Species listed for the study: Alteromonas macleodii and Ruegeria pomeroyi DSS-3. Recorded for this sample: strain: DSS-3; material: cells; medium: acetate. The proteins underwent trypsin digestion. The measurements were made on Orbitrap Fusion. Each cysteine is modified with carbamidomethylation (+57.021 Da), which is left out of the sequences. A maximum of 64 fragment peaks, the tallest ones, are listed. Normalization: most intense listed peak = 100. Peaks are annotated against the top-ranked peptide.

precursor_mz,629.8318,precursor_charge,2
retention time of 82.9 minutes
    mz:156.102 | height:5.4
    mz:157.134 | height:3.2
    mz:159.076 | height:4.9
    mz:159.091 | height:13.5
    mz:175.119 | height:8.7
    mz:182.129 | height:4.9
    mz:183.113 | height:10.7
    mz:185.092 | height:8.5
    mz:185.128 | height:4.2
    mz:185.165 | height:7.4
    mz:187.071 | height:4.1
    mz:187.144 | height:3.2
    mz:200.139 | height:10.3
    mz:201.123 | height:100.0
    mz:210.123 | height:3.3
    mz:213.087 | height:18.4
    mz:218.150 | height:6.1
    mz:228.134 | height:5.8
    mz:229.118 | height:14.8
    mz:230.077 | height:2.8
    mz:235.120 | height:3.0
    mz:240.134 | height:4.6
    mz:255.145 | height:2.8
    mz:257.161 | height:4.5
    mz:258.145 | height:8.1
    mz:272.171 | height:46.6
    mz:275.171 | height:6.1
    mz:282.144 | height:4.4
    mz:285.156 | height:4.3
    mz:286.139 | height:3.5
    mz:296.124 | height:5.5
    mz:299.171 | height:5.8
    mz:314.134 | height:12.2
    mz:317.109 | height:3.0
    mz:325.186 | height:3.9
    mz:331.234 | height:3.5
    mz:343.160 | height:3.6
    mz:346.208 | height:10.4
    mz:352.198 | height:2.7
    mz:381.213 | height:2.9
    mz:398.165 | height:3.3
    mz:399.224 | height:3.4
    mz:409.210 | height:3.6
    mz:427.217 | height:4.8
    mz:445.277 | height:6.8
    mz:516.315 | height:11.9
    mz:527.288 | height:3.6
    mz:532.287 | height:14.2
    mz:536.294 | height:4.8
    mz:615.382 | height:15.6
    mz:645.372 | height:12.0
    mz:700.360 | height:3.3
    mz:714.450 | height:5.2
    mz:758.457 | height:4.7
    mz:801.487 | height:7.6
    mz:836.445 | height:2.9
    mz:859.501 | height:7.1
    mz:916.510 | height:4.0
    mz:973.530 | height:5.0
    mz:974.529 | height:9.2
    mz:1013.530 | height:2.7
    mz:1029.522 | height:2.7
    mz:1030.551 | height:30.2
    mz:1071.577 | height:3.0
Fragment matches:
218.150	y2 +AK
331.234	y3 +L
445.277	y4 +N
516.315	y5 +A
615.382	y6 +V
714.450	y7 +V
801.487	y8 +S
916.510	y9 +D
973.530	y10 +G
1030.551	y11 +G
229.118	b2 +DI
286.139	b3 +G
343.160	b4 +G
200.139	y2-H2O
1013.530	y11-NH3
201.123	a2
258.145	a3
157.134	int LA-CO
185.128	int LA
228.134	int NL
230.077	int GGD
285.156	int VAN
299.171	int ANL
317.109	int GGDS
Proposed peptides:
1. DIGGDSVVANLAK, 0.90
Modifications: none
Formula: C53H91N15O20
Mass error: -5.9 ppm
Matched intensity: 48%
Backbone bonds with an ion: 10 of 12
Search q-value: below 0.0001
From protein: DNA translocase FtsK (SPO3416, Q5LMZ6)
Residues: 628-640
Neutral mass: 1257.649 Da